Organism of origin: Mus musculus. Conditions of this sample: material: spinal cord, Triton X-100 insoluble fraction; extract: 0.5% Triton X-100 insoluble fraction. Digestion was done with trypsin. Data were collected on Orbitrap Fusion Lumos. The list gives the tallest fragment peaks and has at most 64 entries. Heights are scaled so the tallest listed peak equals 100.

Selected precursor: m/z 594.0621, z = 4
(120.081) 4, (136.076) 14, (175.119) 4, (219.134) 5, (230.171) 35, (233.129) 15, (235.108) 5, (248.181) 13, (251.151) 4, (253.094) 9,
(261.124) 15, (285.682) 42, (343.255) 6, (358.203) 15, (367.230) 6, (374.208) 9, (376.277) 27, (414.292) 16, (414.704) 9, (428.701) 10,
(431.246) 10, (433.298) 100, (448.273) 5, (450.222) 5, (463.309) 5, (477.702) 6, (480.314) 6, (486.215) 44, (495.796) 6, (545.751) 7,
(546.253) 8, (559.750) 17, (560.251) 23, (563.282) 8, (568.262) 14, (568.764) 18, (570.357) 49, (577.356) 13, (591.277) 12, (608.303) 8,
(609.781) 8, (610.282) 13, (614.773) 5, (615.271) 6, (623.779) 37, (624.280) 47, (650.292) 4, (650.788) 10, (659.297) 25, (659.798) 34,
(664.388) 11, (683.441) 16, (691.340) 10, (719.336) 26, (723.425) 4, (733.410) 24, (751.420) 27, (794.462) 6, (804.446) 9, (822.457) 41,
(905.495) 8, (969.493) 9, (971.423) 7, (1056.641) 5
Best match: (tmt)-SNC(cam)QHDFQAPYLLHGK(tmt)
P(correct): 0.99
Modifications: a TMT 6/10/11-plex tag on the N-terminus, carbamidomethylation on C3 and a TMT 6/10/11-plex tag on K16; Formula: C100[13C]8H163N27[15N]2O29S; Matched intensity: 67%; Bonds covered: 12 of 15; Protein: MICOS complex subunit Mic10 (Micos10, Q7TNS2); Location: 56-71; Neutral mass: 2372.219 Da; Specificity: one end was not made by the enzyme; Order taken from the database: S1-N2, P10-L12
Identified fragments:
(120.081) 4 "imm F", (136.076) 14 "imm Y", (175.119) 4 "n/a", (219.134) 5 "n/a", (230.171) 35 "whole tag", (233.129) 15 "int PY-CO", (235.108) 5 "n/a", (248.181) 13 "n/a", (251.151) 4 "int LH", (253.094) 9 "int HD",
(261.124) 15 "int PY", (285.682) 42 "y(3)^2", (343.255) 6 "n/a", (358.203) 15 "n/a", (367.230) 6 "n/a", (374.208) 9 "int PYL", (376.277) 27 "y(1)", (414.292) 16 "n/a", (414.704) 9 "n/a", (428.701) 10 "b(5)^2",
(431.246) 10 "b(2)", (433.298) 100 "y(2)", (448.273) 5 "n/a", (450.222) 5 "n/a", (463.309) 5 "n/a", (477.702) 6 "b(6)-NH3^2", (480.314) 6 "n/a", (486.215) 44 "b(6)^2", (495.796) 6 "n/a", (545.751) 7 "n/a",
(546.253) 8 "n/a", (559.750) 17 "b(7)^2", (560.251) 23 "b(7)^2 iso1", (563.282) 8 "a(3)", (568.262) 14 "n/a", (568.764) 18 "n/a", (570.357) 49 "y(3)", (577.356) 13 "n/a", (591.277) 12 "b(3)", (608.303) 8 "n/a",
(609.781) 8 "n/a", (610.282) 13 "n/a", (614.773) 5 "b(8)-H2O^2", (615.271) 6 "b(8)-NH3^2", (623.779) 37 "b(8)^2", (624.280) 47 "b(8)^2 iso1", (650.292) 4 "b(9)-H2O^2", (650.788) 10 "b(9)-NH3^2", (659.297) 25 "b(9)^2", (659.798) 34 "b(9)^2 iso1",
(664.388) 11 "n/a", (683.441) 16 "y(4)", (691.340) 10 "a(4)", (719.336) 26 "b(4)", (723.425) 4 "n/a", (733.410) 24 "n/a", (751.420) 27 "n/a", (794.462) 6 "n/a", (804.446) 9 "n/a", (822.457) 41 "n/a",
(905.495) 8 "n/a", (969.493) 9 "n/a", (971.423) 7 "b(6)", (1056.641) 5 "y(7)"